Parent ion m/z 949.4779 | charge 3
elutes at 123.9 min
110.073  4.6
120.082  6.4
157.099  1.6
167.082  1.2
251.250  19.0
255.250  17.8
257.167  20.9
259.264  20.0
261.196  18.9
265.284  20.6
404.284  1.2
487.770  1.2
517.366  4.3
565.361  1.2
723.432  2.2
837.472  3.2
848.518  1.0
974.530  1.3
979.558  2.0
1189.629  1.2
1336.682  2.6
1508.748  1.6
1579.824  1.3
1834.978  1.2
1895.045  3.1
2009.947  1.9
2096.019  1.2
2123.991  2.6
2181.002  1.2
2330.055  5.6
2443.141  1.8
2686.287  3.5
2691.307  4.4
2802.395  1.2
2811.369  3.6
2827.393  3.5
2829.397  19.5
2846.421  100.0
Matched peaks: y3 = 565.361, y5 = 723.432, y6 = 837.472, y7 = 974.530, y7(2+) = 487.770, y9 = 1189.629, y10 = 1336.682, y12 = 1508.748, y19 = 2330.055, y20 = 2443.141, b1 = 404.284, b2 = 517.366, b5 = 848.518, b6 = 979.558, b15 = 2009.947, b16 = 2123.991, b17 = 2181.002, p = 2846.421, imm. H = 110.073, imm. F = 120.082
ID: (+304.21)-VIPSFMC(+57.02)QAGDFTNHNGTGGK(+304.21) (very high)
PTMs: a TMTpro tag on the N-terminus, carbamidomethylation on C7 and a TMTpro tag on K21
Chemical formula: C111[13C]14H194N30[15N]4O37S2
Bond coverage: 12 of 20
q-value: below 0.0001
Observed mass: 2845.412 Da

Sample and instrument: Sample origin: Cricetulus griseus. Sample details: run type: fraction series; strain: CHO-K1 GS; material: cells; extract: tryptic peptides, high pH reversed-phase fraction; fraction: fraction 4. The digestion used trypsin. Instrument | timsTOF Pro.